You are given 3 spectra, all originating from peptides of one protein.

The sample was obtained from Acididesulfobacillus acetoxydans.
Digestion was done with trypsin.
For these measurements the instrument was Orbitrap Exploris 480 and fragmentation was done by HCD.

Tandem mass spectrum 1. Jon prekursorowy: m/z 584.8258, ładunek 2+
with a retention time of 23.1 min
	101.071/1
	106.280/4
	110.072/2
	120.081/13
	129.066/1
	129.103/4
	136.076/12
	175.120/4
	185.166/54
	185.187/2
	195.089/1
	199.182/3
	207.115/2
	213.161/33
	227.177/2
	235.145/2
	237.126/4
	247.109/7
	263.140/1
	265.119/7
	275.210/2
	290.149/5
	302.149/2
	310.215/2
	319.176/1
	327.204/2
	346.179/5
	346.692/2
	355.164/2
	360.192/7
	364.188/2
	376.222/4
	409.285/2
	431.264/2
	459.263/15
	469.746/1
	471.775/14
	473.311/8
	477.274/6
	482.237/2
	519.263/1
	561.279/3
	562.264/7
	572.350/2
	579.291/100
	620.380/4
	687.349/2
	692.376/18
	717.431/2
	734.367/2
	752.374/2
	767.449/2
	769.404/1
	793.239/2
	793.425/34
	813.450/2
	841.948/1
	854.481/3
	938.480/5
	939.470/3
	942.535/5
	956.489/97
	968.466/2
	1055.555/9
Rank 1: IVYTIPYGSR
How sure: 0.99
Peak labels:
	101.071/1 ?
	106.280/4 ?
	110.072/2 ?
	120.081/13 ?
	129.066/1 ?
	129.103/4 ?
	136.076/12 immonium Y
	175.120/4 y1
	185.166/54 a2
	185.187/2 ?
	195.089/1 ?
	199.182/3 ?
	207.115/2 ?
	213.161/33 b2
	227.177/2 ?
	235.145/2 int(VY-28)
	237.126/4 int(YT-28)
	247.109/7 int(YT-18)
	263.140/1 int(VY)
	265.119/7 int(YT)
	275.210/2 ?
	290.149/5 y5(2+)
	302.149/2 y3-17
	310.215/2 ?
	319.176/1 y3
	327.204/2 ?
	346.179/5 int(VYT-18)
	346.692/2 y6(2+)
	355.164/2 ?
	360.192/7 ?
	364.188/2 int(VYT)
	376.222/4 b3
	409.285/2 ?
	431.264/2 ?
	459.263/15 b4-18
	469.746/1 y8-18(2+)
	471.775/14 ?
	473.311/8 ?
	477.274/6 b4
	482.237/2 y4
	519.263/1 ?
	561.279/3 y5-18
	562.264/7 y5-17
	572.350/2 b5-18
	579.291/100 y5
	620.380/4 ?
	687.349/2 ?
	692.376/18 y6
	717.431/2 ?
	734.367/2 ?
	752.374/2 ?
	767.449/2 ?
	769.404/1 ?
	793.239/2 ?
	793.425/34 y7
	813.450/2 ?
	841.948/1 ?
	854.481/3 ?
	938.480/5 y8-18
	939.470/3 y8-17
	942.535/5 ?
	956.489/97 y8
	968.466/2 ?
	1055.555/9 y9

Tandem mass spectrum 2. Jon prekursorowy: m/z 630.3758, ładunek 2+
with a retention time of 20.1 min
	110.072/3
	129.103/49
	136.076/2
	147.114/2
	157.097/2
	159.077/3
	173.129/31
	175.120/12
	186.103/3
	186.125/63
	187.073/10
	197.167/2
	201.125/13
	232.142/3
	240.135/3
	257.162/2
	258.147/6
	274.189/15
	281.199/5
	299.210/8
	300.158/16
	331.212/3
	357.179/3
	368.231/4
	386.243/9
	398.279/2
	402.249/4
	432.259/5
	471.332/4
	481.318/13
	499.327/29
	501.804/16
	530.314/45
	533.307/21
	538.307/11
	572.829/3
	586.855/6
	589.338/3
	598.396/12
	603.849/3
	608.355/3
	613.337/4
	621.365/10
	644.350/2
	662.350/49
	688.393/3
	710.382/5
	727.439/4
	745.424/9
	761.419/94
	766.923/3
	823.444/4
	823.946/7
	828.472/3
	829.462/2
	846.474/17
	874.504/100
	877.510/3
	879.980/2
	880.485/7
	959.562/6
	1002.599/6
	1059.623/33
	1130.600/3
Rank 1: SLGKLVETTVGR
How sure: 0.99
Peak labels:
	110.072/3 ?
	129.103/49 int(VG-28)
	136.076/2 ?
	147.114/2 ?
	157.097/2 int(VG)
	159.077/3 ?
	173.129/31 a2
	175.120/12 y1
	186.103/3 ?
	186.125/63 int(GK)
	187.073/10 ?
	197.167/2 ?
	201.125/13 b2
	232.142/3 y2
	240.135/3 b3-18
	257.162/2 ?
	258.147/6 b3
	274.189/15 ?
	281.199/5 ?
	299.210/8 int(LGK)
	300.158/16 ?
	331.212/3 y3
	357.179/3 ?
	368.231/4 b4-18
	386.243/9 b4
	398.279/2 int(GKLV)
	402.249/4 ?
	432.259/5 y4
	471.332/4 a5
	481.318/13 b5-18
	499.327/29 b5
	501.804/16 y9(2+)
	530.314/45 y10(2+)
	533.307/21 y5
	538.307/11 ?
	572.829/3 ?
	586.855/6 y11(2+)
	589.338/3 ?
	598.396/12 b6
	603.849/3 ?
	608.355/3 ?
	613.337/4 ?
	621.365/10 p-18(2+)
	644.350/2 ?
	662.350/49 y6
	688.393/3 ?
	710.382/5 ?
	727.439/4 b7
	745.424/9 ?
	761.419/94 y7
	766.923/3 ?
	823.444/4 ?
	823.946/7 ?
	828.472/3 ?
	829.462/2 ?
	846.474/17 ?
	874.504/100 y8
	877.510/3 ?
	879.980/2 ?
	880.485/7 ?
	959.562/6 ?
	1002.599/6 y9
	1059.623/33 y10
	1130.600/3 ?
Apparently also in the isolation window: DALLTGVNTVQK [z=2] - y1 147.11, b2 187.07, b3 300.16, y5 589.34, y7 745.42, y8 846.47, y9 959.56

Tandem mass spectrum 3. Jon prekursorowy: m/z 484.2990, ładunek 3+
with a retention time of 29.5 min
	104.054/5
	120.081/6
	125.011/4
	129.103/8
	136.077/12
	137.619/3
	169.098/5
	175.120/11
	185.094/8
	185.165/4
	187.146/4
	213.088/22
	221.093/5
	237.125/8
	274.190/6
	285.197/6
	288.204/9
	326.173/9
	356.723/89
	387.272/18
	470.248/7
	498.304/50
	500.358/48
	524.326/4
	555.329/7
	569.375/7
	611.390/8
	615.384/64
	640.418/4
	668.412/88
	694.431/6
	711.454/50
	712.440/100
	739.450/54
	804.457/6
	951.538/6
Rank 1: RLLDLGAPDIIVR
How sure: 0.99
Peak labels:
	104.054/5 ?
	120.081/6 ?
	125.011/4 ?
	129.103/8 ?
	136.077/12 ?
	137.619/3 ?
	169.098/5 int(AP)
	175.120/11 y1
	185.094/8 int(PD-28)
	185.165/4 ?
	187.146/4 ?
	213.088/22 int(PD)
	221.093/5 ?
	237.125/8 ?
	274.190/6 y2
	285.197/6 ?
	288.204/9 ?
	326.173/9 int(PDI)
	356.723/89 y6(2+)
	387.272/18 y3
	470.248/7 ?
	498.304/50 b4
	500.358/48 y4
	524.326/4 ?
	555.329/7 ?
	569.375/7 ?
	611.390/8 b5
	615.384/64 y5
	640.418/4 a6
	668.412/88 b6
	694.431/6 y6-18
	711.454/50 a7
	712.440/100 y6
	739.450/54 b7
	804.457/6 ?
	951.538/6 b9

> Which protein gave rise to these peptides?
DNA-directed RNA polymerase subunit beta' (rpoC, A0A8S0WLQ8).

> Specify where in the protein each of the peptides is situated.
RLLDLGAPDIIVR (270-282), SLGKLVETTVGR (541-552), IVYTIPYGSR (965-974).

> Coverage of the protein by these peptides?
They cover 3% of the protein, 35 of its 1156 residues.